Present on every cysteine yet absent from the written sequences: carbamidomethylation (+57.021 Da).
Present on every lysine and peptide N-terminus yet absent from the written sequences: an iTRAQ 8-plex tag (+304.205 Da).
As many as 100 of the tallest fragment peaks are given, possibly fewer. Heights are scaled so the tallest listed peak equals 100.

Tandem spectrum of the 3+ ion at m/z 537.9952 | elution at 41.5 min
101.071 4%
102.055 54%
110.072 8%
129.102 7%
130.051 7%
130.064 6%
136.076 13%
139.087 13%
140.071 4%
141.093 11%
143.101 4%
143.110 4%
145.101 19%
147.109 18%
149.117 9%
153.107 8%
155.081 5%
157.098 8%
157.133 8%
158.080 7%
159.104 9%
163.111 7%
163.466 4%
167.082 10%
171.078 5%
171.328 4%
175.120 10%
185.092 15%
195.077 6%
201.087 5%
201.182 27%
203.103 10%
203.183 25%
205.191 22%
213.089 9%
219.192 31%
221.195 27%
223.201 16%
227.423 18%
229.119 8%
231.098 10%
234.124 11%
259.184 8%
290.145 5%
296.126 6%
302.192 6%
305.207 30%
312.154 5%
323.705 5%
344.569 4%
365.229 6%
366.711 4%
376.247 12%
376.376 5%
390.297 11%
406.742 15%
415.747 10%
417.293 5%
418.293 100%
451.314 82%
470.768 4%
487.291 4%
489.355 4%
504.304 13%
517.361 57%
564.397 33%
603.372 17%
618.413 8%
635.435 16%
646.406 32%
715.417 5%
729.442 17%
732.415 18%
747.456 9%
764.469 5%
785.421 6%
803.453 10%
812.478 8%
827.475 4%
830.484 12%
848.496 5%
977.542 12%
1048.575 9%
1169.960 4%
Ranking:
1. IVETTEALK 0.99
PTMs: only the fixed ones
Error: -4.1 ppm
Bond coverage: 8 of 8
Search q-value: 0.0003
Measured neutral mass: 1610.964 Da
Ion assignments:
102.06 → imm E
390.30 → a1
418.29 → b1
451.31 → y1
517.36 → b2
564.40 → y2
618.41 → a3
635.44 → y3
646.41 → b3
729.44 → b4-H2O
747.46 → b4
764.47 → y4
830.48 → b5-H2O
848.50 → b5
977.54 → b6
1048.58 → b7

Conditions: The sample comes from Capra hircus. Conditions of this sample: strain: Anhui white goat; material: ovary; itraq mix: prepubertal and pubertal ovaries. Cleavage enzyme: trypsin. Spectrometer: Q Exactive HF.